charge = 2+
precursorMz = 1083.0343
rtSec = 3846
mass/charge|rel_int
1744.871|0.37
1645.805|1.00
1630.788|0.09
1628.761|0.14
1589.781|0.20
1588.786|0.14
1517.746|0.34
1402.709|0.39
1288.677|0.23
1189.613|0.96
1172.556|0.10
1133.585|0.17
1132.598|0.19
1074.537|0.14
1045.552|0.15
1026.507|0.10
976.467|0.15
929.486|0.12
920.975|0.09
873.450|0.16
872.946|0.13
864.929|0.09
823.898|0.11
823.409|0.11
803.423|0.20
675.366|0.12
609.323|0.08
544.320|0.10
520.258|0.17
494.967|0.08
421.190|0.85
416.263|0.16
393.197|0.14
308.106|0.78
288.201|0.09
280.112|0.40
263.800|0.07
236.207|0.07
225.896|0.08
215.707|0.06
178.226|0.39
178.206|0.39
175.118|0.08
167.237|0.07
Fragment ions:
y1	175.118
a2	280.112
y2	288.201
b2	308.106
a3	393.197
y3	416.263
b3	421.190
b4	520.258
y4	544.320
y5	675.366
y6	803.423
y14^2	823.409
y15^2	872.946
y15^2 iso1	873.450
y16-NH3^2	920.975
y16^2	929.486
b9	976.467
y7	1045.552
prec-NH3^2	1074.537
y8	1132.598
y9	1189.613
y10	1288.677
y11	1402.709
y12	1517.746
y13	1588.786
y13 iso1	1589.781
y14-NH3	1628.761
y14	1645.805
y15	1744.871
First choice: C(cam)FIVGADNVGSK(gg)QMQQIR (99%)
PTMs: carbamidomethylation on C1 and a diglycine remnant of ubiquitin on K12; Elemental formula: C90H149N29O29S2; Calculated monoisotopic mass: 2164.0517 Da; Intensity explained: 81%; Backbone bonds with an ion: 16 of 17

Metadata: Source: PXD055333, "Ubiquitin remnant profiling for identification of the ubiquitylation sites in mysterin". The biological material was derived from Homo sapiens. Sample details: strain: HEK293T; material: cells; genotype: mysterin RING finger mutant (H4014N) overexpression; extract: K-ε-GG ubiquitin remnant peptide enrichment. Enzyme used for proteolysis: trypsin. Instrument and fragmentation method: Orbitrap Fusion Lumos, HCD.